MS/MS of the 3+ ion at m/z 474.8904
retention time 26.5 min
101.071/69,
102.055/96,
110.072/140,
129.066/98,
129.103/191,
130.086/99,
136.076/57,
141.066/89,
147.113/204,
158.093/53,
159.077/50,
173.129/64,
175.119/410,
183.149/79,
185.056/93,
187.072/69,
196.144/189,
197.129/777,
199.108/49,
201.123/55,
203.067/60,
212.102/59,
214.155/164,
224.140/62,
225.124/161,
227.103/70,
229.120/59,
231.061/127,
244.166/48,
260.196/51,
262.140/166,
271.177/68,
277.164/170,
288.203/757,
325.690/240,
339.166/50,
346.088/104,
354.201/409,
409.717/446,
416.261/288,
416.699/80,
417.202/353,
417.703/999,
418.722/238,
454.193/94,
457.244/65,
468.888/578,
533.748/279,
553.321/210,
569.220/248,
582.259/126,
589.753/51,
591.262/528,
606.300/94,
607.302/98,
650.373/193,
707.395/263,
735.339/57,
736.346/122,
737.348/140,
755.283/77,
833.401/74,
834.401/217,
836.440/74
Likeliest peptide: QLDDDEGPHQLR
Estimated probability: 99%
Calculated monoisotopic mass: 1421.6535 Da
Intensity explained: 60%
Backbone bonds with an ion: 9 of 11
Residues the ladder does not order: Q1-L2
Ion assignments:
101.071/69 <a1>,
102.055/96 <E immonium>,
110.072/140 <H immonium>,
129.066/98 <?>,
129.103/191 <?>,
130.086/99 <?>,
136.076/57 <?>,
141.066/89 <?>,
147.113/204 <?>,
158.093/53 <y1-NH3>,
159.077/50 <internal EG-CO>,
173.129/64 <?>,
175.119/410 <y1>,
183.149/79 <?>,
185.056/93 <?>,
187.072/69 <internal EG>,
196.144/189 <?>,
197.129/777 <?>,
199.108/49 <?>,
201.123/55 <internal LD-CO>,
203.067/60 <internal DD-CO>,
212.102/59 <?>,
214.155/164 <a2>,
224.140/62 <b2-H2O>,
225.124/161 <b2-NH3>,
227.103/70 <?>,
229.120/59 <internal LD>,
231.061/127 <internal DD>,
244.166/48 <?>,
260.196/51 <?>,
262.140/166 <?>,
271.177/68 <y2-NH3>,
277.164/170 <y4++>,
288.203/757 <y2>,
325.690/240 <y5++>,
339.166/50 <b3-H2O>,
346.088/104 <internal DDD>,
354.201/409 <y6++>,
409.717/446 <y7-H2O++>,
416.261/288 <y3>,
416.699/80 <?>,
417.202/353 <?>,
417.703/999 <?>,
418.722/238 <y7++>,
454.193/94 <b4-H2O>,
457.244/65 <?>,
468.888/578 <parent-H2O+++>,
533.748/279 <y9++>,
553.321/210 <y4>,
569.220/248 <b5-H2O>,
582.259/126 <y10-H2O++>,
589.753/51 <?>,
591.262/528 <y10++>,
606.300/94 <?>,
607.302/98 <?>,
650.373/193 <y5>,
707.395/263 <y6>,
735.339/57 <?>,
736.346/122 <?>,
737.348/140 <?>,
755.283/77 <b7-H2O>,
833.401/74 <?>,
834.401/217 <?>,
836.440/74 <y7>

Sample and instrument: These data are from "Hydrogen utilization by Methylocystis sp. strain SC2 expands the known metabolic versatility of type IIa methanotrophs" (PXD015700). The analysed material came from Methylocystis hydrogenophila. Recorded for this sample: strain: SC2; material: cells. Proteins were cut into peptides with trypsin. The measurements were made on Q Exactive.